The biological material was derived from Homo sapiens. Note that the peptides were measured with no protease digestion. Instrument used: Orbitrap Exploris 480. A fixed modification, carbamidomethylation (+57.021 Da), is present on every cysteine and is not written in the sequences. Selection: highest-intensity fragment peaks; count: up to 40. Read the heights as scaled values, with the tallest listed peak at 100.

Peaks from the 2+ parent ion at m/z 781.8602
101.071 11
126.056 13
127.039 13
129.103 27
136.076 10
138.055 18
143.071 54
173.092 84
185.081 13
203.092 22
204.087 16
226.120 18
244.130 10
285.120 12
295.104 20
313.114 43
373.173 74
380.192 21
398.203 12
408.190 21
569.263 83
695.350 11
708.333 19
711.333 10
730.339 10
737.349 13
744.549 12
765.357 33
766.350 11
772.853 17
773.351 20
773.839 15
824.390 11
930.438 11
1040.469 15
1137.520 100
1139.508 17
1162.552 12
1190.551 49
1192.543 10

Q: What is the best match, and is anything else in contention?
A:
* [-17.0265]-QGGSLPSEEKGHPQE | high

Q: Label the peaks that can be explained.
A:
- 101.071: immonium Q
- 226.120: int(PQ)
- 285.120: a(4)+
- 295.104: b(4)-H2O+
- 313.114: b(4)+
- 373.173: y(3)+
- 408.190: b(5)-H2O+
- 569.263: y(10)++
- 695.350: y(6)+
- 708.333: b(14)++
- 772.853: prec-H2O++
- 773.351: prec-NH3++
- 824.390: y(7)+
- 1040.469: y(9)+
- 1137.520: y(10)+
- 1162.552: a(12)+
- 1190.551: b(12)+

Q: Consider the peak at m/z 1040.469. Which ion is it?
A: m/z 1040.469 is assigned as y(9)+, that is, the last 9 residues (SEEKGHPQE), charge 1+.

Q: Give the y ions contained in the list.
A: y3, y6, y7, y9 and y10.

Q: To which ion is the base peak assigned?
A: That peak, m/z 1137.520, is y(10)+: the last 10 residues (PSEEKGHPQE), charge 1+.

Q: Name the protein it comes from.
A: Secretogranin-1 (CHGB, P05060), residues 295 to 309.